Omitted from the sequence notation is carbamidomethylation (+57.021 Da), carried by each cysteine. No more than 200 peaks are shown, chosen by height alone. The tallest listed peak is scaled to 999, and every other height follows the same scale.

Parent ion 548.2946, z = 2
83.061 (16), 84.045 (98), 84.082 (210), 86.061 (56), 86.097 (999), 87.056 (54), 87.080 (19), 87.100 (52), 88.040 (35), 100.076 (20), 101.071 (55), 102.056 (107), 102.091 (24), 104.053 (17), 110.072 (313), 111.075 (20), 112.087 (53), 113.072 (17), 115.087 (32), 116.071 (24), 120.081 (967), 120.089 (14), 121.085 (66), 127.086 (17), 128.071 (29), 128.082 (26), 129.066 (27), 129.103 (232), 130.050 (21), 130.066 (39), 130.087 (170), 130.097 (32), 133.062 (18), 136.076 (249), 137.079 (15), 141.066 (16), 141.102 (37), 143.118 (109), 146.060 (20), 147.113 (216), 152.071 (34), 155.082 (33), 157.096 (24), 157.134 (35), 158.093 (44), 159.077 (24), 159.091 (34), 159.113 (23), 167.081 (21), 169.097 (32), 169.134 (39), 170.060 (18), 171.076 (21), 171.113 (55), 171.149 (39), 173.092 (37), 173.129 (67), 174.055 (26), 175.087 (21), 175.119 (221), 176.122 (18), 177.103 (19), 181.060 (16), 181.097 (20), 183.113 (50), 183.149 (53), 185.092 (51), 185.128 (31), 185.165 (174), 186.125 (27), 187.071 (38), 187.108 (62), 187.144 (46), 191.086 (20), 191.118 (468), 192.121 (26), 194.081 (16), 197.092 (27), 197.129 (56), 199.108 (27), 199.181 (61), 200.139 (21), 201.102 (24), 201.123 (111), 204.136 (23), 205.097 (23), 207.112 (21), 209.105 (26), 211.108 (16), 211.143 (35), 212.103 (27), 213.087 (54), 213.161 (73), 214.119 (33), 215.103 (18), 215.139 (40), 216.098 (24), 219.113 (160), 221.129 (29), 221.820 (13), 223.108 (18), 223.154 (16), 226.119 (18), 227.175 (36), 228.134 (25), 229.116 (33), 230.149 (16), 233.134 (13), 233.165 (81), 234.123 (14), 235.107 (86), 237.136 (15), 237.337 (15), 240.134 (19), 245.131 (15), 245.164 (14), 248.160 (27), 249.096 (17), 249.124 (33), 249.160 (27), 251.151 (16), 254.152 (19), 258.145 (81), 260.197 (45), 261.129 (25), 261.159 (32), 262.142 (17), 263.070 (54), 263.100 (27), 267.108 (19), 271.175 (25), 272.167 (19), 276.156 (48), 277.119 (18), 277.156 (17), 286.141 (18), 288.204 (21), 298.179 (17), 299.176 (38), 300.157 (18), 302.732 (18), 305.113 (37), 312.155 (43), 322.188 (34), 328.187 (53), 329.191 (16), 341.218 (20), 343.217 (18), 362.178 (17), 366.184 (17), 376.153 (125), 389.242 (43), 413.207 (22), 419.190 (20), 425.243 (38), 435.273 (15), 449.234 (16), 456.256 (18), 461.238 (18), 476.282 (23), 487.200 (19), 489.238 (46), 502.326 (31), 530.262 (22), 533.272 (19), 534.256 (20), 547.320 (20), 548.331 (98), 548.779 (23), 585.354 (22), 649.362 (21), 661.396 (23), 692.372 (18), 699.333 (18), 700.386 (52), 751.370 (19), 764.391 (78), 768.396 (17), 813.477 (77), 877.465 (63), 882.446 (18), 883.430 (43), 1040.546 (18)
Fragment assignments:
- imm. L/I, 86.10
- imm. F, 120.08
- a2, 191.12
- y1-H2O, 129.10
- y1, 147.11
- imm. K-NH3, 84.08
- y1-NH3, 130.09
- b2, 219.11
- int(LDM(ox)), 376.15
- imm. E, 102.06
- imm. E-H2O, 84.05
- int(FL-CO), 233.17
- y2-H2O, 258.15
- y6, 764.39
- y7-CH4SO, 813.48
- imm. F M+1, 121.09
- y7, 877.47
- int(LI-CO), 199.18
- int(DM(ox)), 263.07
- imm. L/I M+1, 87.10
- y6-CH4SO, 700.39
- y2, 276.16
- int(LDM(ox)L), 489.24
- y3, 389.24
- int(LI), 227.18
- imm. D, 88.04
- int(FL), 261.16
- y4, 502.33
- a2 M+1, 192.12
- int(M(ox)L), 261.13
- b2-H2O, 201.10
- b5-CH4SO, 530.26
- y5, 649.36
- imm. M, 104.05
- y2 M+1, 277.16
- int(M(ox)L-CO), 233.13
Suggested sequence: AFLDM(ox)LIEK
Confidence in the match: very high, 99%
Not ruled out: none close
Elemental formula: C50H82N10O15S
Theoretical neutral mass: 1094.5682 Da
Precursor error: +5.9 ppm
Intensity explained: 49%
Backbone bonds with an ion: 7 of 8
From protein: CYtochrome P450 family (cyp-37a1, Q9XVA6)
Location: 286-294
Measured neutral mass: 1094.575 Da

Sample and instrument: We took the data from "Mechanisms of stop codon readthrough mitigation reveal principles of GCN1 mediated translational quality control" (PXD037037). The study's record names Caenorhabditis elegans and Homo sapiens. Proteolytic enzyme: trypsin. The instrument was Q Exactive HF, and the fragmentation method was HCD.